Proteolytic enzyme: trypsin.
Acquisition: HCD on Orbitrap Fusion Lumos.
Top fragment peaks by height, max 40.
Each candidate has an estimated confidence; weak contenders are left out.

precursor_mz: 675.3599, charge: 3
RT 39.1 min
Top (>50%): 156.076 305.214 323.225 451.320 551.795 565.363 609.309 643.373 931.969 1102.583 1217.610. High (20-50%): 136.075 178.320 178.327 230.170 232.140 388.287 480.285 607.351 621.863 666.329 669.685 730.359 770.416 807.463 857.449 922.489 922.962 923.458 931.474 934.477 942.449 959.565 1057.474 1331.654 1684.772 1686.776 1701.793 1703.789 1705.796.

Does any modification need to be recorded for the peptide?
Yes. Reportable: a TMTpro tag on the N-terminus and a TMTpro tag on K11.

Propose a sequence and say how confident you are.
(tmtpro)-RYYSIDDNQNK(tmtpro), probability 0.99

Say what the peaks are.
y1 (451.320), y2 (565.363), y4 (807.463), y5 (922.489), b6 (1102.583), b6(2+) (551.795), b7 (1217.610), b7(2+) (609.309), b8 (1331.654), b8(2+) (666.329), b9(2+) (730.359), b2-NH3 (607.351), b3-NH3 (770.416), b4-NH3 (857.449), precursor-NH3(3+) (669.685), Imm-Y (136.075), cleaved tag (305.214)

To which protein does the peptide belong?
Nuclear receptor coactivator 7 (NCOA7, Q8NI08), residues 86 to 96.

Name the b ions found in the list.
b6, b7, b8 and b9.